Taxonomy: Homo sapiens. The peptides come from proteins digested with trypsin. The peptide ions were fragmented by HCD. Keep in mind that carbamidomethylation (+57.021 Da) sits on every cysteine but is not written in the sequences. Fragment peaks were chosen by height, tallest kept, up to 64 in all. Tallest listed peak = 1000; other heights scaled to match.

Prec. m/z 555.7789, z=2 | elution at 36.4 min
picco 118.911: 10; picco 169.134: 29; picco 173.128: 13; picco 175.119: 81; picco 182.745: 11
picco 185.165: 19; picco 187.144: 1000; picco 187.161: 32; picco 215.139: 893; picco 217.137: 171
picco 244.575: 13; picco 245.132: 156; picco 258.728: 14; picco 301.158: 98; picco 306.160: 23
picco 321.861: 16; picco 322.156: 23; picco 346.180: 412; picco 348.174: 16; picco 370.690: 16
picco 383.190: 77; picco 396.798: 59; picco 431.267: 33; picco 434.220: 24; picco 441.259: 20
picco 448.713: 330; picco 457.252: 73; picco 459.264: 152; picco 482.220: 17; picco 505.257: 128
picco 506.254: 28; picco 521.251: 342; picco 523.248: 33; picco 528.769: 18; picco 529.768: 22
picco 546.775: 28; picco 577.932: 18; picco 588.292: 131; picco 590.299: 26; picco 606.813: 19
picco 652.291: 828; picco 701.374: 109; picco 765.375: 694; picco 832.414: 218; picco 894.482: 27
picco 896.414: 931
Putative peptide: TLMLM[Oxidation]AQMR (0.90); else TLMLMAQM[Oxidation]R (0.10)
These differ only in where the modification sits.
Modified residues: oxidation on M5; Precursor mass error: +3.3 ppm; Explained intensity: 86%; From protein: Interferon alpha-14 (IFNA14, P01570); Location: 37-45; Organism: Homo sapiens
Peak annotations, assuming the first:
187.144 a2
896.414 y7
215.139 b2
652.291 y5
765.375 y6
346.180 b3
448.713 y7^2+
832.414 y7-CH4SO
217.137 internal LM-CO
245.132 internal LM
459.264 b4
588.292 b5-H2O
505.257 y4
701.374 y6-CH4SO
175.119 y1
383.190 y6^2+
431.267 a4
546.775 precursor-H2O^2+
434.220 y3
306.160 y2